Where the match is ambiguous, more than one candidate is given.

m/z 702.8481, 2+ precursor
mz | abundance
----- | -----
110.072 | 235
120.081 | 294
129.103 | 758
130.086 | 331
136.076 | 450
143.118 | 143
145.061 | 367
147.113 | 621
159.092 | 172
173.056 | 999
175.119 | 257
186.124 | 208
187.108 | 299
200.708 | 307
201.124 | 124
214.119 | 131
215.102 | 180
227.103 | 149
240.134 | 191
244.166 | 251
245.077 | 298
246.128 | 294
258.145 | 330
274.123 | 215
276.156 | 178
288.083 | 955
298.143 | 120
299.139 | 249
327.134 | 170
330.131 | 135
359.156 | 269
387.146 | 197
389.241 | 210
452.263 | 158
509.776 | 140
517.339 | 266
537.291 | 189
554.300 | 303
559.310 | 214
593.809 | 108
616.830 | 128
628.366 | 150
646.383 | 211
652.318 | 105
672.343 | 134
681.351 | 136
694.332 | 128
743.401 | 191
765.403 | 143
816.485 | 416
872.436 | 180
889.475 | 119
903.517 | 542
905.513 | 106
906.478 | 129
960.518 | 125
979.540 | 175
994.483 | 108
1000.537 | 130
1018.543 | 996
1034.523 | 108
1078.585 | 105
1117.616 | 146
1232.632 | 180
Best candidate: [Carbamyl]-EDVDSGLEKLEK, fairly high
Formula: C58H97N15O25; Calculated monoisotopic mass: 1403.6780 Da; Precursor mass error: +2.6 ppm; Bond coverage: 10 of 11; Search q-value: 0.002; Measured neutral mass: 1403.682 Da; Order taken from the database: G6-L7
Assignments: y(1) (147.113), y(2) (276.156), y(3) (389.241), y(4) (517.339), y(5) (646.383), y(7) (816.485), y(8) (903.517), y(8)++ (452.263), y(9) (1018.543), y(9)++ (509.776), y(10) (1117.616), y(10)++ (559.310), y(11) (1232.632), y(11)++ (616.830), b(1) (173.056), b(2) (288.083), y(1)-H2O (129.103), y(1)-NH3 (130.086), y(2)-H2O (258.145), y(5)-H2O (628.366), y(9)-H2O (1000.537), a(1) (145.061), a(3) (359.156), parent-NH3++ (694.332), int(DV-CO) (187.108), int(DV) (215.102), int(DVD) (330.131)

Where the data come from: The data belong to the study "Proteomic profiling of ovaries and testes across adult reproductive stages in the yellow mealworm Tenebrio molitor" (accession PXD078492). Source species: Tenebrio molitor. The sample: material: ovary; time: 1 days post-eclosion. The digesting enzyme was trypsin. The mass spectrometer used was Q Exactive HF, with HCD as the fragmentation method.